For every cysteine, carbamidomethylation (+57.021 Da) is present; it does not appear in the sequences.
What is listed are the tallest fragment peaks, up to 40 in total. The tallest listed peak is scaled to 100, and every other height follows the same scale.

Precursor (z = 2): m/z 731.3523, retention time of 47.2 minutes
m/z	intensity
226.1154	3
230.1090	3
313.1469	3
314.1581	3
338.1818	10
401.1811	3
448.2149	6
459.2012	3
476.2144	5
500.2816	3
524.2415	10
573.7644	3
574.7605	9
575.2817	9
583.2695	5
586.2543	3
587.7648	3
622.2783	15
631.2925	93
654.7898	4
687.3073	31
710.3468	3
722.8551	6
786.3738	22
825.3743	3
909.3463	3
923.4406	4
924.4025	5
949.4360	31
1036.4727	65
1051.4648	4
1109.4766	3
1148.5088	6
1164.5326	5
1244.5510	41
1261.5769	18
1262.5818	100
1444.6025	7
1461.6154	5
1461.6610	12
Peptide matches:
  SLPQSYVYGEYR [0.99]
PTMs: none
Share of listed intensity explained: 61%
Bonds covered: 8 of 11
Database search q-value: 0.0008
Protein match: Complement component C8 beta chain (LOC116045616, A0A8D0AA01)
Protein positions: 323-334
Observed mass: 1460.690 Da
Fragment assignments:
226.1154	internal-PQ
313.1469	internal-PQS
338.1818	y(2)+
476.2144	internal-PQSY
524.2415	y(4)+
573.7644	y(9)-H2O++
575.2817	internal-PQSYV
631.2925	y(10)++
687.3073	y(5)+
786.3738	y(6)+
949.4360	y(7)+
1036.4727	y(8)+
1164.5326	y(9)+
1244.5510	y(10)-NH3+
1261.5769	y(10)+

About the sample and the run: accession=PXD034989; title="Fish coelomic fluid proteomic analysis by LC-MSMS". Digest: trypsin. Instrument of acquisition: timsTOF Pro.